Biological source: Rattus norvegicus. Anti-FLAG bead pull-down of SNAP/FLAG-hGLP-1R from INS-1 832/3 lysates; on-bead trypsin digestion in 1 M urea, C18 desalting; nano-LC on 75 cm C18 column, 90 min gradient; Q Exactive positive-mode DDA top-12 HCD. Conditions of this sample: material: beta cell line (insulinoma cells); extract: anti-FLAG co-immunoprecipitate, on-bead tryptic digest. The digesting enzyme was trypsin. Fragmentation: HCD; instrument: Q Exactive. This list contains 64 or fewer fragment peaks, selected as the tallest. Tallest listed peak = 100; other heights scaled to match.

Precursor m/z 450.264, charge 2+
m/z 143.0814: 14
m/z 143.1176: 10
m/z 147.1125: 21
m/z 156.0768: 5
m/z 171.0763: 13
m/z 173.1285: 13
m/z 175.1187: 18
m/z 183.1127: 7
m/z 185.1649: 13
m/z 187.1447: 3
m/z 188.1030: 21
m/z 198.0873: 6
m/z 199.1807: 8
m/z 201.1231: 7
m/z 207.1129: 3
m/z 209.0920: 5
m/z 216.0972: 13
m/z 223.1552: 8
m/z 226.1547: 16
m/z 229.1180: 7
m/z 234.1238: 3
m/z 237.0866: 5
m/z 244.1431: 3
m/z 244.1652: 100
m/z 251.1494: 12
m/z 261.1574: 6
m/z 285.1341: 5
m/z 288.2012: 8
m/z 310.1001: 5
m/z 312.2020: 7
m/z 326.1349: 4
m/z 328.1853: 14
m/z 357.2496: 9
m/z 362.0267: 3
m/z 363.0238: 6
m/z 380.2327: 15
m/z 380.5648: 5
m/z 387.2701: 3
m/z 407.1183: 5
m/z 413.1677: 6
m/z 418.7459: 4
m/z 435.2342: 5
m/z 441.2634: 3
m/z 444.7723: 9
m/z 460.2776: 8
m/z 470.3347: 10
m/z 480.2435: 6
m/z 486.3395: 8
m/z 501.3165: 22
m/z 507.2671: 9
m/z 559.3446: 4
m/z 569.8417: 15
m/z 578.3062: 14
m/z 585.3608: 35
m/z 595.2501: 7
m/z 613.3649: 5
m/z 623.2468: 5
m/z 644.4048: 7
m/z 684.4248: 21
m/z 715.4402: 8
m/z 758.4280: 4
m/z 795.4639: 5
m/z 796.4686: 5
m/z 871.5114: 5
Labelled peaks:
| m/z | ion |
|---|---|
| 147.1125 | y1 +K |
| 244.1652 | y2 +P |
| 357.2496 | y3 +L |
| 470.3347 | y4 +L |
| 585.3608 | y5 +D |
| 684.4248 | y6 +V |
| 216.0972 | b2 +NT |
| 226.1547 | y2-H2O |
| 198.0873 | b2-H2O |
| 413.1677 | b4-NH3 |
| 188.1030 | a2 |
| 441.2634 | parent-H2O 2+ |
| 328.1853 | internal VDL |
Leading candidate: NTVDLLPK
Estimated confidence: 0.99
Lower-ranked matches: none found
Formula: C40H70N10O13
Calculated monoisotopic mass: 898.5124 Da
Share of listed intensity explained: 42%
Backbone bonds with an ion: 6 of 7
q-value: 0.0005
Precursor neutral mass: 898.513 Da
Order not fixed by the main ion series: N1-T2